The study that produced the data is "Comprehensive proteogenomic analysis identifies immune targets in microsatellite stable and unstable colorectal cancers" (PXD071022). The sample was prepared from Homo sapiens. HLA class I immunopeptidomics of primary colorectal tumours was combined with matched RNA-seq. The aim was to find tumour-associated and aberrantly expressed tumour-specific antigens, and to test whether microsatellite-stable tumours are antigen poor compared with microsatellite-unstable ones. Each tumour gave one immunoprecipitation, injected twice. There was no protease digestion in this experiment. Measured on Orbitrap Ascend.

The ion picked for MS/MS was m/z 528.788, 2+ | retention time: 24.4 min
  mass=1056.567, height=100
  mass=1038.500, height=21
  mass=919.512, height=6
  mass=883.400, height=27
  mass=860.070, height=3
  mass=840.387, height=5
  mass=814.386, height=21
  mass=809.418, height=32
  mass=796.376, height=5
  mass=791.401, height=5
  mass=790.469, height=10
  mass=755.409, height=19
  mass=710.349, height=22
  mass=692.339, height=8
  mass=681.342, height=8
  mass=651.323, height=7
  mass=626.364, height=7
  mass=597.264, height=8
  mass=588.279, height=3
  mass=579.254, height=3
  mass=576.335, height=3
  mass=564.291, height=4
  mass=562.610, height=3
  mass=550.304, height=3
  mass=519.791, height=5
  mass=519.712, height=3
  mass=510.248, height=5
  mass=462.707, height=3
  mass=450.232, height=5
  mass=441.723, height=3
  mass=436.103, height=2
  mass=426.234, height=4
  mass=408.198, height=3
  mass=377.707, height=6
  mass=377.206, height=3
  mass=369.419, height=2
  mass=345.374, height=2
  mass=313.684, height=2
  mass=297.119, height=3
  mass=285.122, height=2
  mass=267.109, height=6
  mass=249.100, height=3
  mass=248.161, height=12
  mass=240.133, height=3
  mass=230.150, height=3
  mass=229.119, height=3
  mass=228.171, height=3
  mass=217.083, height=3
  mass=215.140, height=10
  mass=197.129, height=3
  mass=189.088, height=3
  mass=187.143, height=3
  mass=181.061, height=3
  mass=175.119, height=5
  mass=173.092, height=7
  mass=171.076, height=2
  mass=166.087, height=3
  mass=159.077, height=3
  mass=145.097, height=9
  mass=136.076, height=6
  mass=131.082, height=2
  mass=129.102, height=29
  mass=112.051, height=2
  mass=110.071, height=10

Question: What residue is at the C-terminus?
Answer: Residue: threonine (T).

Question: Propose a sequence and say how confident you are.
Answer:
1. HETQTLVKT, 99%

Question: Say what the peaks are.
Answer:
| m/z | ion |
|---|---|
| 1056.567 | precursor |
| 809.418 | b7 |
| 710.349 | b6 |
| 248.161 | y2 |
| 110.071 | Imm-H |
| 790.469 | y7 |
| 597.264 | b5 |
| 692.339 | b6-H2O |
| 919.512 | y8 |
| 267.109 | b2 |
| 791.401 | b7-H2O |
| 249.100 | b2-H2O |
| 230.150 | y2-H2O |
| 579.254 | b5-H2O |

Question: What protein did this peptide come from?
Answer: Coatomer subunit beta' (COPB2, P35606), residues 44 to 52.